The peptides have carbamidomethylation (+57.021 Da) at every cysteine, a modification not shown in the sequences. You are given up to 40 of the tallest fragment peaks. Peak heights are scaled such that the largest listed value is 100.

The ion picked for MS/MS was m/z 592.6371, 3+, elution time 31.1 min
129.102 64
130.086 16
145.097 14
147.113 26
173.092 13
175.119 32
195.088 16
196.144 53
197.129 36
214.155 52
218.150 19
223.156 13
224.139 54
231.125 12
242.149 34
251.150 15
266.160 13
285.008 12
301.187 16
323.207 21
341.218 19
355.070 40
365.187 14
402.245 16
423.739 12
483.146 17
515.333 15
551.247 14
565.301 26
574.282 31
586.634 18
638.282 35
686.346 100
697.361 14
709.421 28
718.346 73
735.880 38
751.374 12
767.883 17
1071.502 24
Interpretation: QLVPQRDSTLSGEM(+15.99)AK, 0.99
Elemental formula: C73H126N22O27S | Monoisotopic mass: 1774.8883 Da | Share of listed intensity explained: 66% | Species: Dreissena polymorpha | Precursor neutral mass: 1774.889 Da
Ion assignments:
y13-CH4SO++: 686.346
y13++: 718.346
y1-H2O: 129.102
b2-H2O: 224.139
a2: 214.155
y14-CH4SO++: 735.880
internal VP: 197.129
y6: 638.282
b2: 242.149
y6-CH4SO: 574.282
y1: 147.113
b3-H2O: 323.207
y2: 218.150
b3: 341.218
parent-H2O+++: 586.634
y14++: 767.883
y1-NH3: 130.086
y3-CH4SO: 301.187
y5: 551.247
b13-H2O++: 697.361
y3: 365.187
y7: 751.374

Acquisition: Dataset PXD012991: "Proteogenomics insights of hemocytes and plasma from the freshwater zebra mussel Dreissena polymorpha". The sample derives from Dreissena polymorpha. Protein digestion was performed with trypsin. The data come from Q Exactive.